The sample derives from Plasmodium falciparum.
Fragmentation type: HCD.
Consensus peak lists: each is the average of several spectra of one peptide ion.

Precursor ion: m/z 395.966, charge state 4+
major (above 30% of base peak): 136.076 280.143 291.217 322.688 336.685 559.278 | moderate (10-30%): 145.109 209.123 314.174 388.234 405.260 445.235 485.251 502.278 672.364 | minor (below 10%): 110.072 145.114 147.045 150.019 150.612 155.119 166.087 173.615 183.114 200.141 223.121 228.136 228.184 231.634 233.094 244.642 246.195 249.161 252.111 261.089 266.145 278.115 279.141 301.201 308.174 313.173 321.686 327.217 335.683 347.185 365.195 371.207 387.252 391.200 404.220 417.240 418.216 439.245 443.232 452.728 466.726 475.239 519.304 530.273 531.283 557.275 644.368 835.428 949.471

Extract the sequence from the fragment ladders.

The neutral mass calculated from the precursor m/z 395.966 and charge 4+ is 1579.835 Da.

From the C-terminus, the y series, with water plus one proton (19.018) as its origin:
y1 291.217: +272.199 = K(+144.10)
y2 405.260: +114.043 = N
y3 519.304: +114.044 = N
From the last y ion to the whole peptide (MH+): 1061.54 = an unassigned stretch

b ions, from the N-terminus, starting at a proton (1.007):
b1 308.174: +307.167 = Y with the terminal +144.10
b2 445.235: +137.061 = H
b3 559.278: +114.043 = N
b4 672.364: +113.086 = L/I
b5 835.428: +163.064 = Y
b6 949.471: +114.043 = N

From b 949.471, y 519.304 and the neutral mass: 113.07 = L/I

The peptide that matches is (itraq4)-YHNIYNINNK(itraq4), with a calculated mass of 1579.835 Da. The steps do not tell L from I, so the letters chosen there are not shown by the ladders.

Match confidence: firm
Peak identities: 110.07 [imm(H)], 136.08 [imm(Y)], 145.11 [cleaved tag], 200.14 [internal NI-CO], 223.12 [b2^2+], 228.14 [internal NI], 252.11 [internal HN], 278.12 [internal YN], 280.14 [b3^2+], 291.22 [y1], 308.17 [b1], 336.69 [b4^2+], 365.20 [internal HNI], 387.25 [y2-H2O], 388.23 [y2-NH3], 391.20 [internal NIY], 405.26 [y2], 417.24 [a2], 418.22 [b5^2+], 445.24 [b2], 466.73 [b6-NH3^2+], 475.24 [b6^2+], 502.28 [y3-NH3], 519.30 [y3], 531.28 [a3], 559.28 [b3], 644.37 [a4], 672.36 [b4], 835.43 [b5], 949.47 [b6]